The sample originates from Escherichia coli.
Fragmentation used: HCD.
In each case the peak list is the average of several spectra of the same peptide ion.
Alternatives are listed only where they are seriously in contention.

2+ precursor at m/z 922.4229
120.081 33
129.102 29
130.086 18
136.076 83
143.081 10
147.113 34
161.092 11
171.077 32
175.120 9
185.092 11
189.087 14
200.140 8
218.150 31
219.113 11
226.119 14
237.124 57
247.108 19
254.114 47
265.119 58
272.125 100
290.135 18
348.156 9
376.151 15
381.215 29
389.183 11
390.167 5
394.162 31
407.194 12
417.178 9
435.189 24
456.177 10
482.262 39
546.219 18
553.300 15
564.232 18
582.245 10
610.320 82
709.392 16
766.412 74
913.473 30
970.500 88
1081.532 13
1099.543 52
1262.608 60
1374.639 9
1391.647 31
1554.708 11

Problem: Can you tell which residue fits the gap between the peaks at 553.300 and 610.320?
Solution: gap=57.020; residue=glycine (G); residue mass=57.021

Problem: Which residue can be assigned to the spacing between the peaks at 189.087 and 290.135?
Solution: A difference of 101.048 is observed; it matches threonine (T), residue mass 101.048.

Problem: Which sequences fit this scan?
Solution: STTYEYEGFGVGATYAK (0.99)

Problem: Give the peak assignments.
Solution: 147.113 y1, 218.150 y2, 381.215 y3, 482.262 y4, 553.300 y5, 610.320 y6, 709.392 y7, 766.412 y8, 913.473 y9, 970.500 y10, 1099.543 y11, 1262.608 y12, 1391.647 y13, 1554.708 y14, 189.087 b2, 290.135 b3, 582.245 b5, 129.102 y1-H2O, 130.086 y1-NH3, 200.140 y2-H2O, 1081.532 y11-H2O, 171.077 b2-H2O, 272.125 b3-H2O, 435.189 b4-H2O, 564.232 b5-H2O, 161.092 a2, 237.124 internal TY-CO, 247.108 internal TY-H2O, 265.119 internal TY, 376.151 internal TYE-H2O, 394.162 internal TYE, 407.194 internal ATYA, 456.177 internal YEY, 120.081 immonium F, 136.076 immonium Y

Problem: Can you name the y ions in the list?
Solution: y1, y2, y3, y4, y5, y6, y7, y8, y9, y10, y11, y12, y13 and y14.

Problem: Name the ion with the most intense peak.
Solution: That peak, m/z 272.125, is b3-H2O: the first 3 residues (STT), charge 1+ after loss of water.